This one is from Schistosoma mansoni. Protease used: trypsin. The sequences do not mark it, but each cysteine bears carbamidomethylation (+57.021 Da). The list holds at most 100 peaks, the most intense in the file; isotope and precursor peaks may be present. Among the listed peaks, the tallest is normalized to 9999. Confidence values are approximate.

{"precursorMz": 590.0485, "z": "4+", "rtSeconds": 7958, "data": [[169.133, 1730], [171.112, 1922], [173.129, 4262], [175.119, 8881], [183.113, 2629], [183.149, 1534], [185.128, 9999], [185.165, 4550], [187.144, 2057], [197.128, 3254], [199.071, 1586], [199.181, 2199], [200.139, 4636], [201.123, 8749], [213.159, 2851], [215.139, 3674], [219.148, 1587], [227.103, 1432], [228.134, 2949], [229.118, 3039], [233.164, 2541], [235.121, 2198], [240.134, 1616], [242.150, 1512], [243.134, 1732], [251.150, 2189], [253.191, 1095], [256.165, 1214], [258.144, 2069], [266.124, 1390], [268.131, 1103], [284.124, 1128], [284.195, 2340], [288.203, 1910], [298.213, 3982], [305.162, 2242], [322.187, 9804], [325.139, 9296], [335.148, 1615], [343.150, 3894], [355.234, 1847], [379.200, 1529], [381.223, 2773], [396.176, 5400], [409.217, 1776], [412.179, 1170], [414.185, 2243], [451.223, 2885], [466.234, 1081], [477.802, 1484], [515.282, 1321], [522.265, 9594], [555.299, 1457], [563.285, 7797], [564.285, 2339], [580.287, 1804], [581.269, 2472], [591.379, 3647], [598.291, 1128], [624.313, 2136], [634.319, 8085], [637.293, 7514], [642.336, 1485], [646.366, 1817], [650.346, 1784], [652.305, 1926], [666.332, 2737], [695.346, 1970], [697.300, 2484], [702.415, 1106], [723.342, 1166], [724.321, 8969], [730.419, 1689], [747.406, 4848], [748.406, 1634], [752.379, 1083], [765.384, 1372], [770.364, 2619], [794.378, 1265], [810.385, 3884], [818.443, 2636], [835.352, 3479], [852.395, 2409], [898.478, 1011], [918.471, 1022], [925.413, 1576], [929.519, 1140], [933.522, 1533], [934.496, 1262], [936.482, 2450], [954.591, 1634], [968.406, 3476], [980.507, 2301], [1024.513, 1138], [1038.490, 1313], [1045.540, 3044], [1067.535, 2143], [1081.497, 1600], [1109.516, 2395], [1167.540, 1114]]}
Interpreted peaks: 175.119 (y1), 185.128 (b2), 284.195 (int(ALV)), 298.213 (b3), 305.162 (y2-NH3), 322.187 (y2), 355.234 (int(ALVA)), 451.223 (y3), 522.265 (y4), 637.293 (y5), 724.321 (y6), 835.352 (y7-NH3), 852.395 (y7), 918.471 (b18 2+), 1167.540 (y10)
Sequence: LALVALDSAAHQSLDQSDAEFR, good
PTMs: none | Mass error: -0.4 ppm | Share of listed intensity explained: 27% | Bonds covered: 10 of 21 | From protein: T-complex protein 1 subunit beta (G4VQK1) | Species: Schistosoma mansoni | Measured neutral mass: 2356.165 Da | Order not fixed by the main ion series: L1-A2, V4-Q12, S13-D15